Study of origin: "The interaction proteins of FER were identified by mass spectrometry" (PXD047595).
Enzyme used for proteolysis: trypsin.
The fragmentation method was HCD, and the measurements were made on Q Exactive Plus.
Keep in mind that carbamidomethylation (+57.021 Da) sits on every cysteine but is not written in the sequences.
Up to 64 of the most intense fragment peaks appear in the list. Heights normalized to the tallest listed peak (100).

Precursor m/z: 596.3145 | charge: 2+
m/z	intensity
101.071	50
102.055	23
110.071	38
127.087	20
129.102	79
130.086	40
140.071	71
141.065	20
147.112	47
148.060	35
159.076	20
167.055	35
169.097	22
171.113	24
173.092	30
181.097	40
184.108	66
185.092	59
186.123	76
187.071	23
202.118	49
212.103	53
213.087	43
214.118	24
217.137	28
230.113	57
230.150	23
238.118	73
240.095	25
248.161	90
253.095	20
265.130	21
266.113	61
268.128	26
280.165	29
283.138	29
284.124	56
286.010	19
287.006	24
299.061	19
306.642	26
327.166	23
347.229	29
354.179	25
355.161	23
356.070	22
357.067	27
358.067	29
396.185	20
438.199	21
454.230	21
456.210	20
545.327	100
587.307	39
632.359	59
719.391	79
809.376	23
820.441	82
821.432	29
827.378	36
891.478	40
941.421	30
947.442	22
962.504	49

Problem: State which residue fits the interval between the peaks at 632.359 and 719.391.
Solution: The distance between the peaks is 87.032, which fits the residue mass of serine (S), 87.032.

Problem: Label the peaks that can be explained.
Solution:
* 147.11 = y1+
* 248.16 = y2+
* 347.23 = y3+
* 545.33 = y5+
* 632.36 = y6+
* 719.39 = y7+
* 820.44 = y8+
* 891.48 = y9+
* 962.50 = y10+
* 230.11 = b2+
* 129.10 = y1-H2O+
* 130.09 = y1-NH3+
* 230.15 = y2-H2O+
* 212.10 = b2-H2O+
* 213.09 = b2-NH3+
* 283.14 = b3-H2O+
* 284.12 = b3-NH3+
* 354.18 = b4-H2O+
* 355.16 = b4-NH3+
* 456.21 = b5-NH3+
* 827.38 = b9-H2O+
* 101.07 = a1+
* 202.12 = a2+
* 587.31 = precursor-H2O++
* 173.09 = int. TA
* 185.09 = int. SP

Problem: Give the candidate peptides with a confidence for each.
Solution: QTAATSSPTVTK
P(correct): 99%
Also possible: none

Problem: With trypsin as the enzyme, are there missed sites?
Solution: None were missed.

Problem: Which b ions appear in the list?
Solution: b2.

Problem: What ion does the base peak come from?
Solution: Ion: y5+. m/z: 545.327. Corresponds to the last 5 residues (PTVTK), charge 1+.